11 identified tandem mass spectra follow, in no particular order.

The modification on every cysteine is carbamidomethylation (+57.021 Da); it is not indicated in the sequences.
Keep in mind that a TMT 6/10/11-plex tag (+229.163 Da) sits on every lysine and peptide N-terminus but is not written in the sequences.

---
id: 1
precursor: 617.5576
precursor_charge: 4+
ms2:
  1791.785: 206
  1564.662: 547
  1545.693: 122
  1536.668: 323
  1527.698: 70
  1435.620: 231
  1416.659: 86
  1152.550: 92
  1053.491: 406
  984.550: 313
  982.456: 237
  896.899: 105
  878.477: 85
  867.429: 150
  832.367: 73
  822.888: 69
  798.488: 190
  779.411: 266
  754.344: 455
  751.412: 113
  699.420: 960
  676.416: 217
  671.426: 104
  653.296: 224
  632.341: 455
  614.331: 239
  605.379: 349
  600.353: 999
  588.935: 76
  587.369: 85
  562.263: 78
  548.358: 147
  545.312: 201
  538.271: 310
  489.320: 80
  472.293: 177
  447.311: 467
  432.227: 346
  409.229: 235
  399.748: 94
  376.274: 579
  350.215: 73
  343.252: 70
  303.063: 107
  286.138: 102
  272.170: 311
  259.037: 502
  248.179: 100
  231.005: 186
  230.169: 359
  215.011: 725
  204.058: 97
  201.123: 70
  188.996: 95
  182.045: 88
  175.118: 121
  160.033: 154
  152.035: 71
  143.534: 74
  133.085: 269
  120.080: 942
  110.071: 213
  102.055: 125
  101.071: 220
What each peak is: 120.080 -> imm. F, 376.274 -> y1, 1564.662 -> b11, 447.311 -> y2, 632.341 -> b4, 230.169 -> cleaved tag, 605.379 -> y4, 432.227 -> b2, 1536.668 -> a11, 779.411 -> b5, 614.331 -> b4-18, 1435.620 -> b10, 101.071 -> imm. Q, 676.416 -> y5, 1791.785 -> b13, 545.312 -> b3, 548.358 -> y3, 102.055 -> imm. E, 751.412 -> a5, 587.369 -> y4-18, 878.477 -> b6
What it could be:
1. SDISFVEFENEVQAGTAK with a calcium ion in place of two protons (+37.947 Da); the site is not settled | 0.90

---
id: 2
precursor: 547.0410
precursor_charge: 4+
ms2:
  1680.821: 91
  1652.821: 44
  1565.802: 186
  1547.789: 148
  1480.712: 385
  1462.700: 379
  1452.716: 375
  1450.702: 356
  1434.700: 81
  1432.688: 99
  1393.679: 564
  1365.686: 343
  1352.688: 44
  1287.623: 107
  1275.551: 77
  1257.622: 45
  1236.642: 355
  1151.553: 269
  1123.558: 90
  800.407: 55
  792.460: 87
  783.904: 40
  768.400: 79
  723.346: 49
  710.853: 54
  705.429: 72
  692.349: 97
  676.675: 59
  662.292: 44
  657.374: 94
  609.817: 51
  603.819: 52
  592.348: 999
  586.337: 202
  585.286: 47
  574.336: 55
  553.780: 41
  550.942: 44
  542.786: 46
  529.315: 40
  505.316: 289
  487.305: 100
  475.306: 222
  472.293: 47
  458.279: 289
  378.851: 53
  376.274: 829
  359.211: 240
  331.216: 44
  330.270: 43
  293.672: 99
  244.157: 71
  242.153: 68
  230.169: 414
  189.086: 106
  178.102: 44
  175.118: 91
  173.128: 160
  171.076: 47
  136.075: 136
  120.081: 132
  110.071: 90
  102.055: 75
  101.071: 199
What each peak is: 592.348 -> y3, 376.274 -> y1, 1393.679 -> b10, 230.169 -> cleaved tag, 1480.712 -> b11, 1462.700 -> b11-18, 1452.716 -> a11, 1365.686 -> a10, 505.316 -> y2, 458.279 -> b2, 359.211 -> b1, 586.337 -> b3, 101.071 -> imm. Q, 1287.623 -> y9, 487.305 -> y2-18, 692.349 -> y10-17^2, 657.374 -> b4, 1680.821 -> b13, 792.460 -> y5, 768.400 -> b5-17, 102.055 -> imm. E, 705.429 -> y4, 244.157 -> y2-18^2, 574.336 -> y3-18, 800.407 -> y12^2, 542.786 -> precursor-17^4, 331.216 -> a1, 1652.821 -> a13
What it could be:
1. EVQAQLSQLESISEK plus a calcium ion in place of two protons (+37.947 Da), site not determined | 0.90

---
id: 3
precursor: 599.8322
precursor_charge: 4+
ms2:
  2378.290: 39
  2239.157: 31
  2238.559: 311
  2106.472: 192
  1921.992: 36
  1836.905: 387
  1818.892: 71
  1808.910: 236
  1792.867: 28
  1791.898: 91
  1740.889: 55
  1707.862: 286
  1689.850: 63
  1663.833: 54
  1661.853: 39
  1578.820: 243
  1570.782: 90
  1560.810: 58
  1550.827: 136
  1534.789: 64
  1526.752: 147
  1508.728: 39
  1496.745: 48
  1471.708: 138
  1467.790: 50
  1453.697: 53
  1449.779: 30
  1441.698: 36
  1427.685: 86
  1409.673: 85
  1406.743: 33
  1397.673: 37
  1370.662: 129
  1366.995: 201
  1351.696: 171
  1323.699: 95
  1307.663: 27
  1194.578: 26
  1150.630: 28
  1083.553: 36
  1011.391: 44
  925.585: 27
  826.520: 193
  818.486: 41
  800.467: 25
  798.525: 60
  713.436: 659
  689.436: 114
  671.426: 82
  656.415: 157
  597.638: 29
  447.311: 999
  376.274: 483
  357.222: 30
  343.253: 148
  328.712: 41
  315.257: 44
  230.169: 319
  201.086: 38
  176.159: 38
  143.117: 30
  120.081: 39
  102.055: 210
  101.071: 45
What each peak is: 447.311 -> y2, 713.436 -> b5, 376.274 -> y1, 1836.905 -> b15, 230.169 -> cleaved tag, 1707.862 -> b14, 1578.820 -> b13, 1808.910 -> a15, 102.055 -> imm. E, 826.520 -> b6, 1351.696 -> b11, 656.415 -> b4, 343.253 -> b1, 1471.708 -> y11, 1550.827 -> a13, 1370.662 -> y10, 689.436 -> y4, 1323.699 -> a11, 1570.782 -> y12, 671.426 -> y4-18, 1818.892 -> b15-18, 1689.850 -> b14-18, 798.525 -> a6, 1560.810 -> b13-18, 1740.889 -> y14, 1453.697 -> y11-18, 101.071 -> imm. Q, 315.257 -> a1, 818.486 -> y5, 201.086 -> int(AE), 925.585 -> b7, 1194.578 -> y8-18, 800.467 -> y5-18
What it could be:
1. LIAEGIVTSAEVQEEIAK, carrying a potassium ion in place of a proton (+37.956 Da) at an undetermined site | 0.90

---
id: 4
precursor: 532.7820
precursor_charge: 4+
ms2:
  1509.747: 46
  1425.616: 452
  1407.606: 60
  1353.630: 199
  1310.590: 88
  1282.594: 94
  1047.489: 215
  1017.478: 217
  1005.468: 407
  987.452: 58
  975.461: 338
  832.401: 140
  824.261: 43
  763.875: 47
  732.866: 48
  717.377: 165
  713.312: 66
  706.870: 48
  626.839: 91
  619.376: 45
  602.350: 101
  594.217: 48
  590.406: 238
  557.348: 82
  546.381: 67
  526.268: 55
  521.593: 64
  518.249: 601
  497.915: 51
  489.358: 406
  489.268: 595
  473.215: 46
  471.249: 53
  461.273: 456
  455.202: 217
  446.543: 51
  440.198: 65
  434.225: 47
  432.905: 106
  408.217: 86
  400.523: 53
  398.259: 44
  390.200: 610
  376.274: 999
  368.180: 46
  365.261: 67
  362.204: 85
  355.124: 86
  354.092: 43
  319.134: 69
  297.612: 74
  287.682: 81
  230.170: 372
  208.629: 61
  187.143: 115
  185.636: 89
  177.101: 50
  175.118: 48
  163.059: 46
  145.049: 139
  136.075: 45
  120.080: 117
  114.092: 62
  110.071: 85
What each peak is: 376.274 -> y1, 390.200 -> b1, 489.268 -> b2, 461.273 -> a2, 1425.616 -> b10, 489.358 -> y2, 230.170 -> cleaved tag, 590.406 -> y3, 717.377 -> b4, 602.350 -> b3, 1282.594 -> a9, 1310.590 -> b9, 362.204 -> a1, 1407.606 -> b10-18, 763.875 -> y11^2
What it could be:
1. CVIDDAIQQDLTIK with a calcium ion in place of two protons (+37.947 Da) (unlocalised) | 0.90

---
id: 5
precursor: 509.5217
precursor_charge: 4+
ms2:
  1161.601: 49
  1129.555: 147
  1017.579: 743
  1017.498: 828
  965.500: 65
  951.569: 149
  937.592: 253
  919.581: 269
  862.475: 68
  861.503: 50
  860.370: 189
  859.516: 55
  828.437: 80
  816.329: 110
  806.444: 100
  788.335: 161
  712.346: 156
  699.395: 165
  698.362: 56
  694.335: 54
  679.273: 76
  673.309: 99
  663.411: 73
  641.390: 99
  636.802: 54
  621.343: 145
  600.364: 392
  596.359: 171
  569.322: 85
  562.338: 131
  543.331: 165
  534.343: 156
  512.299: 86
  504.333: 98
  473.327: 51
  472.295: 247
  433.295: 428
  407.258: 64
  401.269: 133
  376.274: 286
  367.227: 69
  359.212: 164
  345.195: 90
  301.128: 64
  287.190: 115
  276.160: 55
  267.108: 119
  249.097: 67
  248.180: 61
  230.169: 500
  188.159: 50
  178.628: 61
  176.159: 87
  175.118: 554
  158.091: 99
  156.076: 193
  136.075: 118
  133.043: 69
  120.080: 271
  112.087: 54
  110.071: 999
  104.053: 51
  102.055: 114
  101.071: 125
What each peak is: 110.071 -> imm. H, 230.169 -> cleaved tag, 433.295 -> y2, 376.274 -> y1, 120.080 -> imm. F, 472.295 -> b2, 699.395 -> y4, 543.331 -> b3, 359.212 -> b1, 562.338 -> y3, 101.071 -> imm. Q, 136.075 -> imm. Y, 102.055 -> imm. E, 828.437 -> y5, 965.500 -> y6
What it could be:
1. ELASQFYHEHEGK isolated at M+2 | 0.90

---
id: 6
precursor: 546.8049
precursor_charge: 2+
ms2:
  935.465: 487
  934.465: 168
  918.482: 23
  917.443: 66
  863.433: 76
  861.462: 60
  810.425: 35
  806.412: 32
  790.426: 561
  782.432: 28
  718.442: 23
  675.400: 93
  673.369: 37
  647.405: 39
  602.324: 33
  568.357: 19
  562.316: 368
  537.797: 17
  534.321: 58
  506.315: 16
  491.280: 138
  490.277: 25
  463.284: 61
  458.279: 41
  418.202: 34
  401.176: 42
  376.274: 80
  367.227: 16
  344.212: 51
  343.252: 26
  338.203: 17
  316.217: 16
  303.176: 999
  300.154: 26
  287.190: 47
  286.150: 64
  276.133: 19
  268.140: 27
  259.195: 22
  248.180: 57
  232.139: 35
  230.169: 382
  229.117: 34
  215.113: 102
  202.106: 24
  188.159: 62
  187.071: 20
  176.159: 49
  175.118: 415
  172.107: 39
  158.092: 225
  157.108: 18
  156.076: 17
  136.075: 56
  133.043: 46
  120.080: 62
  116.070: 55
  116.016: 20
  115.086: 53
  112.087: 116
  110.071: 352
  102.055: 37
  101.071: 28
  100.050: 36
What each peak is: 303.176 -> y3, 790.426 -> b6, 175.118 -> y1, 230.169 -> cleaved tag, 562.316 -> b4, 158.092 -> y1-17, 491.280 -> b3, 112.087 -> imm. R-17, 215.113 -> y2-17, 675.400 -> b5, 286.150 -> y3-17, 120.080 -> imm. F, 463.284 -> a3, 861.462 -> b7, 534.321 -> a4, 344.212 -> b2, 287.190 -> b1, 401.176 -> y4-17, 647.405 -> a5, 232.139 -> y2, 229.117 -> int(ID), 418.202 -> y4, 602.324 -> y6, 806.412 -> y8, 300.154 -> int(AID), 918.482 -> b8, 259.195 -> a1, 187.071 -> int(DA), 276.133 -> int(GFA), 157.108 -> y1-18, 537.797 -> precursor-18^2, 316.217 -> a2
What it could be:
1. GGFAIDAGR | 0.99

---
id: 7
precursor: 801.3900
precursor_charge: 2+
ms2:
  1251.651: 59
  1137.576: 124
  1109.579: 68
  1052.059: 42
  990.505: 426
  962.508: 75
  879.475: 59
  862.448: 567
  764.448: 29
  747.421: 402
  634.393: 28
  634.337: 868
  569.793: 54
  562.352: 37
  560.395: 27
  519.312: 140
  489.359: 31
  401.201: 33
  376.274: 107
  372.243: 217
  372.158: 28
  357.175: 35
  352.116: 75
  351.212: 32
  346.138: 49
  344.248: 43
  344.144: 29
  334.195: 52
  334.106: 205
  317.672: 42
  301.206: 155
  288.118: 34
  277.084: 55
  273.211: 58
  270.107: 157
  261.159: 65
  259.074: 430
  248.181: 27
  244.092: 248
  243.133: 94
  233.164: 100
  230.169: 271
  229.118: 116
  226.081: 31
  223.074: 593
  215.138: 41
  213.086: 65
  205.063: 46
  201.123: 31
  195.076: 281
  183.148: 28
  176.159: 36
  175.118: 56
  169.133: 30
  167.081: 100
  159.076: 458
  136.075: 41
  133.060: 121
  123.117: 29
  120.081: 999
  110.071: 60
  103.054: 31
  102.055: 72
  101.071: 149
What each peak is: 120.081 -> imm. F, 634.337 -> b4, 223.074 -> y2, 862.448 -> b6, 159.076 -> y2-64, 259.074 -> int(EM(ox)-18), 990.505 -> b7, 747.421 -> b5, 230.169 -> cleaved tag, 244.092 -> int(DQ), 372.243 -> b2, 334.106 -> y3-18, 301.206 -> b1, 101.071 -> imm. Q, 519.312 -> b3, 1137.576 -> b8, 229.118 -> int(DI), 233.164 -> int(FL-28), 243.133 -> int(LE), 352.116 -> y3, 962.508 -> a7, 102.055 -> imm. E, 1109.579 -> a8, 261.159 -> int(FL), 273.211 -> a1, 277.084 -> int(EM(ox)), 205.063 -> y2-18, 344.248 -> a2, 215.138 -> int(LE-28), 357.175 -> int(IDQ), 288.118 -> y3-64, 401.201 -> y4-64, 201.123 -> int(DI-28), 344.144 -> int(DID)
What it could be:
1. AAFDIDQFLEM(ox)G | 0.99

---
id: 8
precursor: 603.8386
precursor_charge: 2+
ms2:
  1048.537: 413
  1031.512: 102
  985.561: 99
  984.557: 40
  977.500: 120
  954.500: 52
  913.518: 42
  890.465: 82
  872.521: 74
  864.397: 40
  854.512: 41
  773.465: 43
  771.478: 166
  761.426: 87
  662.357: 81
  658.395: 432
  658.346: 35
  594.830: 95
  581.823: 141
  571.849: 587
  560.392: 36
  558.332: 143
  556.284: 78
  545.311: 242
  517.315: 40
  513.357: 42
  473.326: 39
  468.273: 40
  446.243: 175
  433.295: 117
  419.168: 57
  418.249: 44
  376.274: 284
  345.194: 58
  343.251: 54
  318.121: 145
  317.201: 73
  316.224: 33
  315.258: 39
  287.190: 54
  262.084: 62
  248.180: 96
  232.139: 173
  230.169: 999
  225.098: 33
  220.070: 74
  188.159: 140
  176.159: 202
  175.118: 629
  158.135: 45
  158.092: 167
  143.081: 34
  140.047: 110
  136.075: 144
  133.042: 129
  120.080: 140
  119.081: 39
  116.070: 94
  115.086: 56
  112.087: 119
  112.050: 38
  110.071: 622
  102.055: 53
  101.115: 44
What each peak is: 230.169 -> cleaved tag, 175.118 -> y1, 658.395 -> b4, 545.311 -> b3, 446.243 -> b2, 158.092 -> y1-17, 771.478 -> b5, 318.121 -> y2-17, 133.042 -> imm. C(cam), 112.087 -> imm. R-17, 594.830 -> precursor-18^2, 761.426 -> y6, 890.465 -> y7, 662.357 -> y5, 872.521 -> b6, 317.201 -> b1, 419.168 -> y3-17, 418.249 -> a2, 854.512 -> b6-18, 517.315 -> a3
What it could be:
1. SQ(deam)VLLTCR | 0.99

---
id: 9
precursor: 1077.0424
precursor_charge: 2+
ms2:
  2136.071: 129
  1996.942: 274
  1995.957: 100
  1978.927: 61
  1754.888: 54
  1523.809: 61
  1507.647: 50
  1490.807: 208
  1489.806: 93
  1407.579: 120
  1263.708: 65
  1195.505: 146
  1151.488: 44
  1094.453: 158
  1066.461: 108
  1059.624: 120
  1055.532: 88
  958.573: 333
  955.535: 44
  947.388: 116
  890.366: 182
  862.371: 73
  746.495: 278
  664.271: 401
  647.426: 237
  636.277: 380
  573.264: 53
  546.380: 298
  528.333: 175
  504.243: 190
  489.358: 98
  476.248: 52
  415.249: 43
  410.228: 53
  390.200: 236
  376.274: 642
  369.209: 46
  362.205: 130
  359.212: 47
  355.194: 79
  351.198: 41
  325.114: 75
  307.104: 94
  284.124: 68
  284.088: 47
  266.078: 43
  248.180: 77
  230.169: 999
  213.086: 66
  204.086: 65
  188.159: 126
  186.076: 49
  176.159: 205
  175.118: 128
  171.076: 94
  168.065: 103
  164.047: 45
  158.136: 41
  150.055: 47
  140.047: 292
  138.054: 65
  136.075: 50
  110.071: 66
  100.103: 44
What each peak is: 230.169 -> cleaved tag, 376.274 -> y1, 664.271 -> b3, 636.277 -> a3, 958.573 -> y7, 546.380 -> y3, 746.495 -> y5, 647.426 -> y4, 390.200 -> b1, 504.243 -> b2, 890.366 -> b5, 1094.453 -> b7, 1195.505 -> b8, 362.205 -> a1, 1407.579 -> b10, 1059.624 -> y8, 947.388 -> b6, 1066.461 -> a7, 489.358 -> y2, 1489.806 -> y12, 862.371 -> a5, 284.124 -> int(PEG), 213.086 -> int(PD), 1263.708 -> y10, 476.248 -> a2
What it could be:
1. CNCPEGFTPDVTGLK | 0.99

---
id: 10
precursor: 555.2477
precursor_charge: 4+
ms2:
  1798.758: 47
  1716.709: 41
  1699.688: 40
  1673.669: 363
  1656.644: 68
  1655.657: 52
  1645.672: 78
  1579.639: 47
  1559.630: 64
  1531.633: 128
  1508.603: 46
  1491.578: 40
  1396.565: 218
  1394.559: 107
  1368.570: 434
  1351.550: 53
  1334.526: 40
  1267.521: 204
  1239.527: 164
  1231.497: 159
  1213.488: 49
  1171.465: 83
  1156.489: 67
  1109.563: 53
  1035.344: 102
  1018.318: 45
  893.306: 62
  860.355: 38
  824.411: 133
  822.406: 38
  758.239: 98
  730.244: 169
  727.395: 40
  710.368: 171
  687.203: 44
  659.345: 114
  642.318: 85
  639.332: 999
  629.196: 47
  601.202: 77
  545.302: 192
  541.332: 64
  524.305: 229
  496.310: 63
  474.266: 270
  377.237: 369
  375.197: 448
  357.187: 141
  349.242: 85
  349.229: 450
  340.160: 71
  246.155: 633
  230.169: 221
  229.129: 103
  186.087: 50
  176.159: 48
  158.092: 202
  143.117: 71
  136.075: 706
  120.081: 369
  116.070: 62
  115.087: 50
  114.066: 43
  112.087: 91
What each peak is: 639.332 -> b3, 136.075 -> imm. Y, 246.155 -> y2, 375.197 -> y3, 1368.570 -> a10, 120.081 -> imm. F, 377.237 -> b1, 1673.669 -> b12, 474.266 -> y4, 524.305 -> b2, 230.169 -> cleaved tag, 1396.565 -> b10, 158.092 -> y1-17, 545.302 -> y5, 710.368 -> b4, 1231.497 -> y11, 357.187 -> y3-18, 824.411 -> b5, 1531.633 -> a11, 659.345 -> y6, 1394.559 -> y12, 229.129 -> y2-17, 112.087 -> imm. R-17, 642.318 -> y6-17, 349.242 -> a1, 1645.672 -> a12, 1656.644 -> b12-17, 1559.630 -> b11, 496.310 -> a2, 1655.657 -> b12-18, 186.087 -> int(AN), 1213.488 -> y11-18, 1579.639 -> y14, 1508.603 -> y13, 1491.578 -> y13-17, 822.406 -> y7
What it could be:
1. FFDANYGGQEYNAVEAR plus a calcium ion in place of two protons (+37.947 Da), site not determined | 0.90

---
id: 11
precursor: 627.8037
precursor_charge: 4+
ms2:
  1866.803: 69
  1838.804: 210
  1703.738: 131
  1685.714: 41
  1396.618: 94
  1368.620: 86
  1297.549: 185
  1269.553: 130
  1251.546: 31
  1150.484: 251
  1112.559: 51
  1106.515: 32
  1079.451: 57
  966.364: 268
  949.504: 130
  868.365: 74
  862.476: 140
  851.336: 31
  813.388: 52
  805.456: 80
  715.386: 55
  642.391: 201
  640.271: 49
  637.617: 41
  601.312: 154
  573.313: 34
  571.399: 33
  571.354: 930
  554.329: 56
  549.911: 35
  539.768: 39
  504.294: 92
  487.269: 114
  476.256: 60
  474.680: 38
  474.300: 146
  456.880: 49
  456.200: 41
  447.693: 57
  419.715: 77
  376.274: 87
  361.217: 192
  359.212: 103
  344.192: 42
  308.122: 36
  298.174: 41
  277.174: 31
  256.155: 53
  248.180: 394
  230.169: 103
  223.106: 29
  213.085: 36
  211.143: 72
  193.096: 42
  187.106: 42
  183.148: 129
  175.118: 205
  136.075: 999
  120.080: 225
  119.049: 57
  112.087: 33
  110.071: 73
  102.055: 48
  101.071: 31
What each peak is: 136.075 -> imm. Y, 571.354 -> y5, 966.364 -> b6, 1150.484 -> b8, 120.080 -> imm. F, 1838.804 -> a14, 175.118 -> y1, 642.391 -> y6, 361.217 -> y3, 1297.549 -> b9, 601.312 -> b3, 474.300 -> y4, 862.476 -> y8, 1703.738 -> b13, 949.504 -> y9, 1269.553 -> a9, 183.148 -> int(PL-28), 487.269 -> b2, 230.169 -> cleaved tag, 359.212 -> b1, 1396.618 -> b10, 1368.620 -> a10, 805.456 -> y7, 211.143 -> int(PL), 1866.803 -> b14, 1079.451 -> b7, 554.329 -> y5-17, 813.388 -> b5, 1112.559 -> y10, 102.055 -> imm. E, 344.192 -> y3-17, 187.106 -> int(SV), 1685.714 -> b13-18, 298.174 -> int(PLS), 308.122 -> int(YSG), 213.085 -> int(PD), 573.313 -> a3, 112.087 -> imm. R-17, 101.071 -> imm. Q, 277.174 -> y5-18^2
What it could be:
1. EQNPDDIAFVYSGYAPLSVR and a calcium ion in place of two protons (+37.947 Da), position not fixed by the fragments | 0.90

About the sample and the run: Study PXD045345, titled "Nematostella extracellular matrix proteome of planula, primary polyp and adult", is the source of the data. This sample is of Nematostella vectensis origin. Enzymatic digestion was performed using trypsin. MS used: Q Exactive.